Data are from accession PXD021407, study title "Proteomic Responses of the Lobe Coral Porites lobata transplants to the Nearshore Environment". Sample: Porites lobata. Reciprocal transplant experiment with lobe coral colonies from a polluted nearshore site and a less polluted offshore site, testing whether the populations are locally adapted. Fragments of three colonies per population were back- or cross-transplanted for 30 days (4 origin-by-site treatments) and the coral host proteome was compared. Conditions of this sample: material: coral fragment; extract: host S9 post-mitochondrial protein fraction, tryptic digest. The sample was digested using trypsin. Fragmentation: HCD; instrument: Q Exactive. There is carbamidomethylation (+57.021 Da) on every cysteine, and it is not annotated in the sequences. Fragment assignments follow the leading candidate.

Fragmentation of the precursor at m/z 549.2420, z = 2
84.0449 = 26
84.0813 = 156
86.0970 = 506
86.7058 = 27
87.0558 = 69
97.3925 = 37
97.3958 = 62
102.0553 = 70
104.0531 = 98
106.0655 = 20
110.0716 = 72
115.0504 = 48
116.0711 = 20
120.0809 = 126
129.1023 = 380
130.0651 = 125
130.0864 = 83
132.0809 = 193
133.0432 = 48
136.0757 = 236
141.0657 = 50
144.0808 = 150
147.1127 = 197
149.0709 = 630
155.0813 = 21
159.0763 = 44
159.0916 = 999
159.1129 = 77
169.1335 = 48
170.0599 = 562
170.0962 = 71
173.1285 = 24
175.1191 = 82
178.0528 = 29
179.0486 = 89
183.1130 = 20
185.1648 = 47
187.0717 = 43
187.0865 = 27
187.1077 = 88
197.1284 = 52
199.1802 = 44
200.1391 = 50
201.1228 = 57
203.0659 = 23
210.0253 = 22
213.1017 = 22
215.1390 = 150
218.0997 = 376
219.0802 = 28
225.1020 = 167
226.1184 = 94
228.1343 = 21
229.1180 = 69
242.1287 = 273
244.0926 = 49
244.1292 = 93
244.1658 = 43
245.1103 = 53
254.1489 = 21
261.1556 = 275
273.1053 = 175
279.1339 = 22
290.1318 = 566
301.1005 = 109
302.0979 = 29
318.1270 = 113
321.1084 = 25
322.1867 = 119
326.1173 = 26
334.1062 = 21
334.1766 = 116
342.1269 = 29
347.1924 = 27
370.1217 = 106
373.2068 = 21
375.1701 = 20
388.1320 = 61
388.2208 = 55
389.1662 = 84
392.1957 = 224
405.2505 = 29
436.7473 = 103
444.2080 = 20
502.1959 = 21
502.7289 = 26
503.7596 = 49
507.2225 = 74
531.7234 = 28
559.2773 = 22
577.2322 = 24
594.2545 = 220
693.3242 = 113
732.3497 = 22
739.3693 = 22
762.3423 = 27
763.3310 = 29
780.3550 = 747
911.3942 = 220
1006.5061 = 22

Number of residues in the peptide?
Residue count: 9.

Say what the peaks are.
[(84.0813, "imm. K-NH3"), (87.0558, "imm. N"), (104.0531, "imm. M"), (129.1023, "y1-H2O"), (130.0864, "y1-NH3"), (147.1127, "y1"), (159.0916, "imm. W"), (244.1292, "y2-NH3"), (245.1103, "y4-H2O^2+"), (261.1556, "y2"), (290.1318, "a2"), (318.1270, "b2"), (334.1062, "int(SDM)"), (375.1701, "y3-NH3"), (389.1662, "int(SVSD)"), (392.1957, "y3"), (507.2225, "y4"), (577.2322, "y5-NH3"), (594.2545, "y5"), (693.3242, "y6"), (762.3423, "y7-H2O"), (763.3310, "y7-NH3"), (780.3550, "y7"), (911.3942, "y8")]

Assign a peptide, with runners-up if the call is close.
#1 WMSVSDMNK, high, 99%

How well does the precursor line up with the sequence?
Calculated m/z 549.2414 implies an error of +1.2 ppm.

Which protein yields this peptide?
phosphoenolpyruvate carboxykinase (GTP) (PLOB_00004381, A0ABN8QBF0), residues 113 to 121.

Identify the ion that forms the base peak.
m/z 159.0916 corresponds to imm. W, i.e. the immonium ion of tryptophan.

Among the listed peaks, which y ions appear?
y1, y2, y3, y4, y5, y6, y7 and y8.